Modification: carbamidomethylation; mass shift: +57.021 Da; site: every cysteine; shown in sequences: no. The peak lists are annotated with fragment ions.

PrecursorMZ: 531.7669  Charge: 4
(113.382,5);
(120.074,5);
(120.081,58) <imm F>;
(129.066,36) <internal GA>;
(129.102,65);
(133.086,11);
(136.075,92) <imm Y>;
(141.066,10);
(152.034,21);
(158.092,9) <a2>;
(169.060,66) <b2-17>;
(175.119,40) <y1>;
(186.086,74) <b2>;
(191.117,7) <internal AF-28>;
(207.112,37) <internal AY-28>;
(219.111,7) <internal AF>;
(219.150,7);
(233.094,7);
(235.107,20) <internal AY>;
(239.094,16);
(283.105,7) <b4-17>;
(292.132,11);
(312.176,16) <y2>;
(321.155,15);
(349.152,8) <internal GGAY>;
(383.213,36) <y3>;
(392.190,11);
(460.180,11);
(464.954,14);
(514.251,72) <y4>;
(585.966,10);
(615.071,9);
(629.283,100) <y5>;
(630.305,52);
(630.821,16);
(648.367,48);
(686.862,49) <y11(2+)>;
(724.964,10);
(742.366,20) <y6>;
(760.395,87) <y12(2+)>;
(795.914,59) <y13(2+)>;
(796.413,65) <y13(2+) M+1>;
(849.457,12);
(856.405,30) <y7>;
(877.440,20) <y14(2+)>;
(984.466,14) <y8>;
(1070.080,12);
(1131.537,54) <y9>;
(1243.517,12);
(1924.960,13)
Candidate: GQGGAYAFLKFQNLDMAHR
Posterior probability: 0.99
Elemental formula: C95H142N28O26S
Monoisotopic mass: 2123.0371 Da
Explained intensity: 73%
Bonds covered: 14 of 18
From protein: Putative RNA-binding protein 15B (RBM15B, Q8NDT2)
Residues: 374-392
Neutral mass: 2123.038 Da
Order not shown by the fragments: G1-Q2, G3-A5, L9-K10

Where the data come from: This sample is of Homo sapiens origin. Digest: trypsin. Ions fragmented via HCD.